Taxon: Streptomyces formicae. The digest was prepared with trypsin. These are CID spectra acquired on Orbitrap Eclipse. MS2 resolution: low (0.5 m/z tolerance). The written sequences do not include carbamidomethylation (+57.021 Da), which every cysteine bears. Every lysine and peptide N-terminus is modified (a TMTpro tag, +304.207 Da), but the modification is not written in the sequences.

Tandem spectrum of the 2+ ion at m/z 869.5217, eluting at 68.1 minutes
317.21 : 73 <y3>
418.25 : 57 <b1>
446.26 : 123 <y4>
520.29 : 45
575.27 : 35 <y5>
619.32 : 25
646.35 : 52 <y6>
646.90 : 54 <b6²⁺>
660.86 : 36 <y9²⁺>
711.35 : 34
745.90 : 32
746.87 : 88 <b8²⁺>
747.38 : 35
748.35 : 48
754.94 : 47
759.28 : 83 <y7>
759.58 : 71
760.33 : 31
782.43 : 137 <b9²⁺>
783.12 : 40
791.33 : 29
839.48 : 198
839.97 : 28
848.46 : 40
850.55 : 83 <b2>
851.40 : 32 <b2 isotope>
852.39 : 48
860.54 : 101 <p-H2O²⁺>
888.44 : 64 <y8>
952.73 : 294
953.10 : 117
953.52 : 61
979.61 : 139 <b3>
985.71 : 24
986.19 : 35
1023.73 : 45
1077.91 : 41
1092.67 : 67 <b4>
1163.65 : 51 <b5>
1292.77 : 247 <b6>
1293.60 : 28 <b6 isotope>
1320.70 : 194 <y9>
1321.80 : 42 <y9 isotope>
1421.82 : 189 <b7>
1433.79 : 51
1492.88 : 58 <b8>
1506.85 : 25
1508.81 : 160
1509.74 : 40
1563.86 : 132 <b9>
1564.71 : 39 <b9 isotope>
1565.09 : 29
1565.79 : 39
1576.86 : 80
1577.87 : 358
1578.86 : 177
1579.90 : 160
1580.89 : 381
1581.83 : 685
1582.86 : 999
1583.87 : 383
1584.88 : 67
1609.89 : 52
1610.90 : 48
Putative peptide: IKELAEEAAR [99%]
Modifications: only the fixed ones; Intensity explained: 30%; Bond coverage: 9 of 9; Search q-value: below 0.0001; Source protein: enoyl-CoA hydratase (KY5_5599, A0A291QGH4); Position in protein: 32-41; Protein's organism: Streptomyces formicae